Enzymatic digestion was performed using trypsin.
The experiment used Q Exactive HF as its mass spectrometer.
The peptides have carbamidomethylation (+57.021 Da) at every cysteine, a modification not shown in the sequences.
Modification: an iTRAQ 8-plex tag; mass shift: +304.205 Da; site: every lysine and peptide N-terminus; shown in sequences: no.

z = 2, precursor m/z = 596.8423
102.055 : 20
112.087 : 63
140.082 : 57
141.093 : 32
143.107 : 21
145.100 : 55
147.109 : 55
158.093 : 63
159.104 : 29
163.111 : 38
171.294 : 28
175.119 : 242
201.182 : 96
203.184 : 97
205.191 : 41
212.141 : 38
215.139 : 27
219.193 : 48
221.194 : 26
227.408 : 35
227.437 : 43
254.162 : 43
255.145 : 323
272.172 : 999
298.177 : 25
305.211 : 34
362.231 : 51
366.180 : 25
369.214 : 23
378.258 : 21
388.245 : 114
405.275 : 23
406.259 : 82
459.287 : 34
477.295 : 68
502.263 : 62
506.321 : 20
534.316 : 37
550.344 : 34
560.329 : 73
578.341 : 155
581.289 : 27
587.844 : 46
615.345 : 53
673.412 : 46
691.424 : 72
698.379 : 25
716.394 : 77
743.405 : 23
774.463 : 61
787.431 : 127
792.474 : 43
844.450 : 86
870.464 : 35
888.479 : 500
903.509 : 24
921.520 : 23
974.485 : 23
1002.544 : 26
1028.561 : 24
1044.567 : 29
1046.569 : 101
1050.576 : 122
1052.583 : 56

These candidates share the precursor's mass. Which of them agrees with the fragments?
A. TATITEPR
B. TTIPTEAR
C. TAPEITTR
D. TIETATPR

Option A: TATITEPR. The b and y ions that match come to 12 for A, 3 for B, 5 for C and 5 for D.

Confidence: very strong, 99%
What each peak is:
102.055	Imm-E
112.087	Imm-R-17
158.093	y1-17
175.119	y1
215.139	TI internal
254.162	y2-18
255.145	y2-17
272.172	y2
305.211	tag ion
378.258	a1
406.259	b1
459.287	b2-18
477.295	b2
502.263	y4
550.344	a3
560.329	b3-18
578.341	b3
587.844	precursor-18^2
615.345	y5
673.412	b4-18
691.424	b4
698.379	y6-18
716.394	y6
774.463	b5-18
787.431	y7
792.474	b5
903.509	b6-18
921.520	b6